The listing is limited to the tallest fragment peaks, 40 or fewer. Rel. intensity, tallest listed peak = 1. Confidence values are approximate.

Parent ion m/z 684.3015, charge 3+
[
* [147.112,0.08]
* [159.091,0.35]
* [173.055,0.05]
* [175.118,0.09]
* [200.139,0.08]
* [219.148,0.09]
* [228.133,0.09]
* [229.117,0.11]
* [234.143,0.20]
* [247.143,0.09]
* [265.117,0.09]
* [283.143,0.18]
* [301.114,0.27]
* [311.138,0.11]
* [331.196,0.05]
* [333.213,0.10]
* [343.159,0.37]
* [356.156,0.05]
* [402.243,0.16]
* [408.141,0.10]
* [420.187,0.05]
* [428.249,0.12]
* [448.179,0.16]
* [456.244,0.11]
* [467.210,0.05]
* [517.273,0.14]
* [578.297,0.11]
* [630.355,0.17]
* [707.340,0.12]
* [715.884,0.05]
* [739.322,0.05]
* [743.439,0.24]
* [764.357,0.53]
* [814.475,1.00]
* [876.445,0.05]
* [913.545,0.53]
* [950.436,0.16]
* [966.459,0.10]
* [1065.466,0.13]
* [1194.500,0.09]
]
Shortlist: {"GDQFVFYEDWGENMVSK": "99%"}
Modifications: none | Monoisotopic mass: 2049.8778 Da | Precursor mass error: +2.4 ppm | Share of listed intensity explained: 38% | Cleavages seen: 12 of 16 | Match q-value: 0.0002 | Protein match: Acylamino-acid-releasing enzyme (APEH, P13798) | Position in protein: 203-219 | Organism: Homo sapiens | Order not shown by the fragments: G1-D2, V5-Y7, N13-M14
Interpreted peaks: 147.112 is y1 | 159.091 is immonium W | 173.055 is b2 | 234.143 is y2 | 301.114 is b3 | 333.213 is y3 | 408.141 is YED internal | 420.187 is a4 | 448.179 is b4 | 467.210 is y8-NH3²⁺ | 578.297 is y5 | 707.340 is y6 | 764.357 is y7 | 950.436 is y8 | 1065.466 is y9 | 1194.500 is y10
Likely also present: LDNLVAILDINR (2+, m/z 684.90): 175.118 is y1 | 229.117 is b2 | 343.159 is b3 | 402.243 is y3 | 456.244 is b4 | 517.273 is y4 | 630.355 is y5 | 743.439 is y6 | 814.475 is y7 | 913.545 is y8

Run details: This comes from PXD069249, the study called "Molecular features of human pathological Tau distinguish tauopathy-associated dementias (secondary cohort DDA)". Sampled organism(s): Homo sapiens. Recorded for this sample: material: brain tissue, Brodmann area 39; extract: sarkosyl-insoluble fraction; clinical group: progressive supranuclear palsy. Digestion: trypsin. Note that the data were acquired on Q Exactive HF with HCD fragmentation.